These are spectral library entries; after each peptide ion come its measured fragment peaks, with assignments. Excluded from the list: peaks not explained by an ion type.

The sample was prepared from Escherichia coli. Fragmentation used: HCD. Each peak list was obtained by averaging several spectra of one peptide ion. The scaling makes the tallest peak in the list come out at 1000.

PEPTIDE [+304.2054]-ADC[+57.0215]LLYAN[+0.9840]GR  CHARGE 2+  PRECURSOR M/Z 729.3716
133.043  23 <C(cam) immonium>
136.076  97 <Y immonium>
157.109  14 <y1-18>
158.093  97 <y1-17>
175.119  216 <y1>
215.115  62 <y2-17>
232.141  1000 <y2>
274.123  16 <internal C[+57.0215]L>
276.066  11 <internal DC[+57.0215]>
305.209  81 <tag ion>
329.158  36 <y3-18>
330.140  54 <y3-17>
347.168  138 <y3>
348.251  19 <a1>
376.247  152 <b1>
401.178  20 <y4-17>
418.206  44 <y4>
491.275  190 <b2>
564.243  17 <y5-17>
581.270  48 <y5>
623.312  26 <a3>
651.306  82 <b3>
694.354  42 <y6>
720.365  10 <precursor-18(2+)>
736.397  30 <a4>
764.389  104 <b4>
849.480  18 <a5>
877.473  104 <b5>
967.468  136 <y8>
1082.495  70 <y9>
1226.596  46 <b8>
Conf.: 99%

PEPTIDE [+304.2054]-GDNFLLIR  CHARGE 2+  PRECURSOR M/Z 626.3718
158.094  169 <y1-17>
175.120  1000 <y1>
271.178  133 <y2-17>
288.205  94 <y2>
305.211  281 <tag ion>
362.233  117 <b1>
401.290  78 <y3>
477.261  239 <b2>
591.304  196 <b3>
617.369  49 <precursor-18(2+)>
617.867  70 <precursor-17(2+)>
710.381  94 <a4>
738.376  285 <b4>
775.491  393 <y6>
823.469  89 <a5>
851.462  237 <b5>
890.514  66 <y7>
964.538  136 <b6>
Conf.: 99%

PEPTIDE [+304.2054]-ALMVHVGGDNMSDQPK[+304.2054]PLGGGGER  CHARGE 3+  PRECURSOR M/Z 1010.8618
101.072  37 <Q immonium>
110.072  752 <H immonium>
157.098  98 <internal VG>
175.120  453 <y1>
209.141  118 <internal VH-28>
237.135  196 <internal VH>
305.210  327 <tag ion>
376.249  871 <b1>
428.758  178 <b5(2+)>
475.230  121 <y5>
489.334  553 <b2>
532.249  297 <y6>
592.381  100 <a3>
620.374  706 <b3>
636.377  347 <y10(2+)>
649.850  182 <b10(2+)>
691.398  147 <y11-18(2+)>
691.892  435 <y11-17(2+)>
700.396  124 <y11(2+)>
719.445  676 <b4>
742.389  1000 <y8>
816.399  90 <b13(2+)>
856.503  362 <b5>
955.583  162 <b6>
1038.506  94 <y18(2+)>
1088.033  98 <y19(2+)>
1156.562  173 <y20(2+)>
1271.722  305 <y10>
1399.788  169 <y11>
1601.872  81 <y13>
1631.755  180 <b13>
Conf.: 99%

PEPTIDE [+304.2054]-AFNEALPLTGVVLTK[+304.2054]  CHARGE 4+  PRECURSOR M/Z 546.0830
102.056  539 <E immonium>
258.147  199 <internal TGV>
294.184  258 <internal PLT-18>
305.212  412 <tag ion>
312.194  219 <internal PLT>
369.217  267 <internal PLTG>
376.251  862 <b1>
451.320  1000 <y1>
468.285  229 <internal PLTGV>
495.323  60 <a2>
523.318  396 <b2>
552.368  814 <y2>
567.354  97 <internal PLTGVV>
637.363  537 <b3>
665.456  330 <y3>
764.519  167 <y4>
766.408  622 <b4>
809.444  51 <a5>
837.446  744 <b5>
950.528  547 <b6>
Conf.: 99%